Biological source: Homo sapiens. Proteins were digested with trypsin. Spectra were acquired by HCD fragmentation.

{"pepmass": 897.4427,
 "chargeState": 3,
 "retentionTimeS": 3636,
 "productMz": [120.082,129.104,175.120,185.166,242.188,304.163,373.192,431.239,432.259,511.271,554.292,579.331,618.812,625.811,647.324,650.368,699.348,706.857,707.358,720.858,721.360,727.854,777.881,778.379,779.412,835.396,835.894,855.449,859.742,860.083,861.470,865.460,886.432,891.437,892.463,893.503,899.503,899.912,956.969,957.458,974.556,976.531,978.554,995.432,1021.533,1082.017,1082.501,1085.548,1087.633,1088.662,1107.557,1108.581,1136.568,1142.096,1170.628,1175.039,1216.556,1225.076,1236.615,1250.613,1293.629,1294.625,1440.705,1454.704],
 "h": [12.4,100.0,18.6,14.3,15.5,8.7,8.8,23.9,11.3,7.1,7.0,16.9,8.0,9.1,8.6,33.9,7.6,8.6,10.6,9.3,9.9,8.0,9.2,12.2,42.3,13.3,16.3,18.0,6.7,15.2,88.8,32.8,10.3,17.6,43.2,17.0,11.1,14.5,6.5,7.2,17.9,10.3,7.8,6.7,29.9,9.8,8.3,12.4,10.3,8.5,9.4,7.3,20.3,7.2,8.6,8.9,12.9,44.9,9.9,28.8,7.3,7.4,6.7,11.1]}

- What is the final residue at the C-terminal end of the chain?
  It is arginine (R).

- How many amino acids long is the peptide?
  22 residues.

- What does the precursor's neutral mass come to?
  Applying (m/z − 1.00728) × 3 yields 2689.306 Da.

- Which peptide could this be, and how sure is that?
  IKTADRQYMEGFNDELEAFKER
Match confidence: 99%
Also possible: -

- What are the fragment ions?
  120.08 = F immonium; 175.12 = y1; 242.19 = b2; 304.16 = y2; 432.26 = y3; 511.27 = y8^2; 554.29 = b9^2; 579.33 = y4; 618.81 = b10^2; 625.81 = y10^2; 647.32 = b11^2; 650.37 = y5; 699.35 = y11^2; 720.86 = b12^2; 721.36 = b12^2 isotope; 727.85 = y12^2; 777.88 = b13^2; 778.38 = b13^2 isotope; 779.41 = y6; 835.40 = b14^2; 835.89 = b14^2 isotope; 859.74 = y21^3; 860.08 = y21^3 isotope; 891.44 = precursor-H2O^3; 899.91 = b15^2; 976.53 = b8; 1021.53 = y8; 1107.56 = b9; 1136.57 = y9; 1216.56 = y20-NH3^2; 1225.08 = y20^2; 1236.62 = b10; 1250.61 = y10; 1293.63 = b11; 1294.63 = b11 isotope; 1440.71 = b12; 1454.70 = y12